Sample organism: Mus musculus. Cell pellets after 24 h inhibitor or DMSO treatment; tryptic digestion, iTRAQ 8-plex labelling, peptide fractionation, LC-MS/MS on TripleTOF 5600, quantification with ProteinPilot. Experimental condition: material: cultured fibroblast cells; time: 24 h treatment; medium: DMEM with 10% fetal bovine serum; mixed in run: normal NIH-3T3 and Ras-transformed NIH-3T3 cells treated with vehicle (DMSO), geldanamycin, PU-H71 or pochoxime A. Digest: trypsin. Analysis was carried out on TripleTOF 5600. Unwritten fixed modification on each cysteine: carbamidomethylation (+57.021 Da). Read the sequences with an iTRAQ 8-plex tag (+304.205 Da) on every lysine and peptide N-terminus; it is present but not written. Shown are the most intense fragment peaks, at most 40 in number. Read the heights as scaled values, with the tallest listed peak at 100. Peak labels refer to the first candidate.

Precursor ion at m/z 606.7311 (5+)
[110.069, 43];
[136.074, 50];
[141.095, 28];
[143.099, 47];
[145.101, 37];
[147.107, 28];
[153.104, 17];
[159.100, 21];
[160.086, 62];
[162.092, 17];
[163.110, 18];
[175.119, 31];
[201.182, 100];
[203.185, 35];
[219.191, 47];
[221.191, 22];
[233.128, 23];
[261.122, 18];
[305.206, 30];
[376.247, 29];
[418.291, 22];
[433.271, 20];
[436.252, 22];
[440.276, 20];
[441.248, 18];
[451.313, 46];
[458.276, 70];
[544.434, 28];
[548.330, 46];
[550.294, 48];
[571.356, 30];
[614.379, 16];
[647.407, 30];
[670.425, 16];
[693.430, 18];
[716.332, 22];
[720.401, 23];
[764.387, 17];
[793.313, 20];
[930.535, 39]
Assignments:
175.119 y1
458.276 y4
571.356 y5
670.425 y6
930.535 y8
436.252 b1
550.294 b2
720.401 b4
441.248 y4-NH3
136.074 imm(Y)
ID: MNLGVGAYRDDNGKPYVLPSVR
Match confidence: highly likely, 90%
Mods: only the fixed ones
Monoisotopic mass: 3028.6378 Da
Intensity explained: 27%
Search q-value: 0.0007
Organism: Mus musculus
Observed mass: 3028.619 Da
Order not shown by the fragments: L3-G4, V5-K14, P15-Y16, P19-V21